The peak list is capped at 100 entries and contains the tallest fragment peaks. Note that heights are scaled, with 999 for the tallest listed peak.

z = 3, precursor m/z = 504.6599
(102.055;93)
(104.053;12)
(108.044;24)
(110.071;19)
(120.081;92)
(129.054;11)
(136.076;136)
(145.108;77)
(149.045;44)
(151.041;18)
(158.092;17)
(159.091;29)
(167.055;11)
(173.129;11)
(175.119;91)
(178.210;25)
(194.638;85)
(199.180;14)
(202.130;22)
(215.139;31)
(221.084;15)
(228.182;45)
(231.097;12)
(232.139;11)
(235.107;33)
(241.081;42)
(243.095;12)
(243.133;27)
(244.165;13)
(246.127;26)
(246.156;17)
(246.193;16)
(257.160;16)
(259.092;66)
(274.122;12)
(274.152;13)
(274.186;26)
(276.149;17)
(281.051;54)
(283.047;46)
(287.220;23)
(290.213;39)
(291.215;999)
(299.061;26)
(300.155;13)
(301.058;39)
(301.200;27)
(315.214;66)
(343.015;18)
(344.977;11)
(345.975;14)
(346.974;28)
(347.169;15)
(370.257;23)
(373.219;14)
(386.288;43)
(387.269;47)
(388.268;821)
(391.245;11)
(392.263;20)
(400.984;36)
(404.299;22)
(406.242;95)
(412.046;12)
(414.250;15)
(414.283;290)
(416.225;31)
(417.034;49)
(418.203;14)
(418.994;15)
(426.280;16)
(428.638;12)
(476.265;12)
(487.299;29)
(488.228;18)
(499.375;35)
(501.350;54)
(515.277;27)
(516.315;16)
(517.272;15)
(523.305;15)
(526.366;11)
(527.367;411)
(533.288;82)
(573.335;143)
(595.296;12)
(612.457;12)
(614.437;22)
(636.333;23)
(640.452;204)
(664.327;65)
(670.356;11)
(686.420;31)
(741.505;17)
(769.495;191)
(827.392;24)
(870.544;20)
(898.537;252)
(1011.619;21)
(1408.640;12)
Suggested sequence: [iTRAQ4plex]-GIVLLEELLPK[iTRAQ4plex] - very high, 99%
PTMs: an iTRAQ 4-plex tag on the N-terminus and an iTRAQ 4-plex tag on K11
Calculated monoisotopic mass: 1510.9578 Da
Precursor mass error: +0.0 ppm
Matched intensity: 65%
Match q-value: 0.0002
From protein: Mitochondrial fission 1 protein (Fis1, Q9CQ92)
Residues the ladder does not order: none
Peak assignments: 102.06 imm. E, 145.11 whole tag, 194.64 y2²⁺, 202.13 b1, 215.14 int. LE-CO, 231.10 int. EE-CO, 241.08 int. EE-H2O, 243.13 int. LE, 259.09 int. EE, 274.19 y1-NH3, 287.22 a2, 291.22 y1, 315.21 b2, 370.26 y2-H2O, 386.29 a3, 388.27 y2, 414.28 b3, 499.38 a4, 501.35 y3, 527.37 b4, 612.46 a5, 614.44 y4, 640.45 b5, 769.50 b6, 870.54 a7, 898.54 b7, 1011.62 b8

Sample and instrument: The sample derives from Mus musculus. Sample details: material: sperm; itraq mix: Cmtm4 knockout and wild type. The digest was prepared with trypsin. MS instrument: Q Exactive.